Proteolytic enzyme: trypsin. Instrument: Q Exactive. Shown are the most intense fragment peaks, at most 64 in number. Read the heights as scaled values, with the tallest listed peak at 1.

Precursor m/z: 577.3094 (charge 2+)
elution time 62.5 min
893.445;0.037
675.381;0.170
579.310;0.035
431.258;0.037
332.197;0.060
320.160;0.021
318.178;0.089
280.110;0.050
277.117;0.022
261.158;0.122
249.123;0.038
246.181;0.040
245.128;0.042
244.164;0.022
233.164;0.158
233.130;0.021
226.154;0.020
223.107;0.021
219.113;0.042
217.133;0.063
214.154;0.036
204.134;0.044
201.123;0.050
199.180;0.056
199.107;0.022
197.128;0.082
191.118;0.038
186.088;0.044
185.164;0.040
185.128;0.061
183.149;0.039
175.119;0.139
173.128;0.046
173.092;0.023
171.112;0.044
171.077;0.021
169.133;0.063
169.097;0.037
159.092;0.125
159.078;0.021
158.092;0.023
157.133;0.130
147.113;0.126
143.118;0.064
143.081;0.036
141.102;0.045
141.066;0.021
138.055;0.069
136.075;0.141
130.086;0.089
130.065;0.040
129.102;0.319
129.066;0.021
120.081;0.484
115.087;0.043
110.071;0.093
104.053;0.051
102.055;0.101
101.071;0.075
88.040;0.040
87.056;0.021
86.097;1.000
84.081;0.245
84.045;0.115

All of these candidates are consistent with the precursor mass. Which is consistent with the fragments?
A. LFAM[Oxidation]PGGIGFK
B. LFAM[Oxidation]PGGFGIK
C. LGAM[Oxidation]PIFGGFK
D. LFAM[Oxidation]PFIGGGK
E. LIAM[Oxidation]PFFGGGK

D.

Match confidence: very high, 99%
Peak labels: {"L/I immonium": 86.10, "F immonium": 120.08, "y1-H2O": 129.10, "K-NH3 immonium": 84.08, "y7": 675.38, "a2": 233.16, "y1": 147.11, "b2": 261.16, "y4": 318.18, "y1-NH3": 130.09, "internal IG-CO": 143.12, "internal PF-CO": 217.13, "b3": 332.20, "M immonium": 104.05, "y2": 204.13, "internal IG": 171.11, "internal FA": 219.11, "internal PF": 245.13, "internal FA-CO": 191.12, "y5": 431.26, "b8": 893.45}